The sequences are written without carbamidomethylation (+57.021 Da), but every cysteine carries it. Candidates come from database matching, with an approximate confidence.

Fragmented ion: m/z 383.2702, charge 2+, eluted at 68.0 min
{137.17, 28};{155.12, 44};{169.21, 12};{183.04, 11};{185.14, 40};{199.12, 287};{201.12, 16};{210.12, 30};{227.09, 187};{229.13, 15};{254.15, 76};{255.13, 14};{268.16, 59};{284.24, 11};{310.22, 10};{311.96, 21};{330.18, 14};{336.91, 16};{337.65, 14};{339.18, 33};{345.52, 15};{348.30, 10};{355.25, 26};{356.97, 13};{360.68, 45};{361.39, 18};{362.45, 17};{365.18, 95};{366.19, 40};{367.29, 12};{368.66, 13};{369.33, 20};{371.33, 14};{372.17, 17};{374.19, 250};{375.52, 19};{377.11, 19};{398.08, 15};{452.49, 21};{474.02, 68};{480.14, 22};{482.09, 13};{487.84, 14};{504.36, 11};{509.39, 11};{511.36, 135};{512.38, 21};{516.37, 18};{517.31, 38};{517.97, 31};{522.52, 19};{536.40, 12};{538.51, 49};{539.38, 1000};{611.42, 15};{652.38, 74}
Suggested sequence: IISLALK[+8.0142]
Confidence in the match: very high, 98%
Mass error: +0.9 ppm
Matched intensity: 63%
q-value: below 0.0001
From protein: Serine hydroxymethyltransferase (glyA, A6QIV7)
Protein positions: 380-386
Taxon: Staphylococcus aureus
Measured neutral mass: 764.526 Da
Assignments:
539.38: y5
199.12: a2
374.19: precursor-H2O(2+)
227.09: b2
652.38: y6
268.16: y2
155.12: y1
339.18: y3
210.12: b2-NH3
137.17: y1-H2O

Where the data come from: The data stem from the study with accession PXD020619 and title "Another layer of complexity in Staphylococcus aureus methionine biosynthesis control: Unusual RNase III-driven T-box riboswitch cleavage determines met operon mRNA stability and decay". Species of origin: Staphylococcus aureus subsp. aureus str. Newman. The digestion used trypsin. Fragment ions were generated by CID. The fragment scans are low resolution (about ±0.5 m/z).